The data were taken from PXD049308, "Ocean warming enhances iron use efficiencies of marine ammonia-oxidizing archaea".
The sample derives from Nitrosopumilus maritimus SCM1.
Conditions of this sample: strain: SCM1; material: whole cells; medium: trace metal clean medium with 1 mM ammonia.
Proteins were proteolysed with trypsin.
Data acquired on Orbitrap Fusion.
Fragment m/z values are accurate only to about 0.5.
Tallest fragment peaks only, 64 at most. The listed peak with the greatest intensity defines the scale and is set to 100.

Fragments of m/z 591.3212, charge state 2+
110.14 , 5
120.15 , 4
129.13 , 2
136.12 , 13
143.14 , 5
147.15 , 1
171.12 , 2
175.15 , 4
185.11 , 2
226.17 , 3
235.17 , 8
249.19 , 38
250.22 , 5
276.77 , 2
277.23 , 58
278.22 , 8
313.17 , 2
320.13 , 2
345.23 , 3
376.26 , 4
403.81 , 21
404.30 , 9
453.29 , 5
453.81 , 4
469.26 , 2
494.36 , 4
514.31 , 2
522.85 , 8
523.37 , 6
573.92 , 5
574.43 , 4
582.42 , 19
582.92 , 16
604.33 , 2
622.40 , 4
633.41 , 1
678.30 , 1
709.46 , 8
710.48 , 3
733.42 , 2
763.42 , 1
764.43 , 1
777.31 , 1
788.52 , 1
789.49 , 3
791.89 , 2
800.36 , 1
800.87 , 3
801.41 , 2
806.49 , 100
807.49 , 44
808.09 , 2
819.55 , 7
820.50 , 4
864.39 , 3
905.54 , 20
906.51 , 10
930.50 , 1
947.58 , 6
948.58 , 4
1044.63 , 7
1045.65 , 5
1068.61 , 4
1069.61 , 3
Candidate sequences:
1. IYVPSQGVYR | very high
Modifications: none
Formula: C55H84N14O15
Monoisotopic mass: 1180.6241 Da
Mass error: +3.2 ppm
Explained intensity: 69%
Bonds covered: 7 of 9
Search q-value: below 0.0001
Taxon: Nitrosopumilus maritimus
Precursor neutral mass: 1180.628 Da
Fragment matches: 806.49 = y7, 277.23 = b2, 807.49 = y7+i, 249.19 = a2, 403.81 = y7(2+), 905.54 = y8, 582.42 = parent-18(2+), 136.12 = imm(Y), 906.51 = y8+i, 709.46 = y6, 453.29 = y8(2+), 494.36 = y4, 175.15 = y1, 622.40 = y5, 1068.61 = y9, 376.26 = b3, 789.49 = y7-17, 710.48 = y6+i, 1069.61 = y9+i